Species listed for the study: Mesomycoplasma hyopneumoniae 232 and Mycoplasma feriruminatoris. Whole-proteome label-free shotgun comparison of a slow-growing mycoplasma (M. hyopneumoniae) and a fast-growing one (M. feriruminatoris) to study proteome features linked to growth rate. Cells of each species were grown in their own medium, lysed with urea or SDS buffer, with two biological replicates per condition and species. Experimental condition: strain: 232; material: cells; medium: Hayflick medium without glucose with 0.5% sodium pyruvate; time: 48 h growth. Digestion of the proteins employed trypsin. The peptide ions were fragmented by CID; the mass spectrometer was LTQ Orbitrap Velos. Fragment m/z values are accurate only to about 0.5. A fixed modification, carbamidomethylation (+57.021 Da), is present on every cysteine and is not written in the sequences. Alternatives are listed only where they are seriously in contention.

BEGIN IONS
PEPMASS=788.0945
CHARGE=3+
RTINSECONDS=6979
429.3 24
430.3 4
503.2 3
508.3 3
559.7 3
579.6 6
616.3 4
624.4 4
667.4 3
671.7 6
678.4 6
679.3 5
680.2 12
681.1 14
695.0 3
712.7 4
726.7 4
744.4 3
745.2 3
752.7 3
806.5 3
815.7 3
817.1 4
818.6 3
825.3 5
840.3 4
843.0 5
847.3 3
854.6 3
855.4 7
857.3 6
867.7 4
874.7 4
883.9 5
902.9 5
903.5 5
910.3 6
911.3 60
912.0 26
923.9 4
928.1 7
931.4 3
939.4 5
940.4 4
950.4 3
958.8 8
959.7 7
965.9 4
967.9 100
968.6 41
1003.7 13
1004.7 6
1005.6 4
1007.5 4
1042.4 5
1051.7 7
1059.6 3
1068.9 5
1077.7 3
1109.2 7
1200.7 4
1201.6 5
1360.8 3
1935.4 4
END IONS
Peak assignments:
- 429.3: y4
- 1003.7: y9
- 968.6: y17^2+
- 744.4: b7
- 857.3: b8
- 854.6: b15^2+
- 911.3: b16^2+
- 967.9: b17^2+
- 680.2: y12^2+ or b12^2+
- 430.3: y4 M+1
First choice: NPLTGNFLFQNISFNLLPGQK [good, 90%]
Monoisotopic mass: 2361.2481 Da; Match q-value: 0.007; Protein match: ABC transporter ATP binding protein (mhp171, Q601N1); Position in protein: 329-349; Protein's organism: Mesomycoplasma hyopneumoniae; Neutral mass: 2361.262 Da; Stretches of unproven order: N1-T4, G5-F7, F9-I12, S13-N15, P18-K21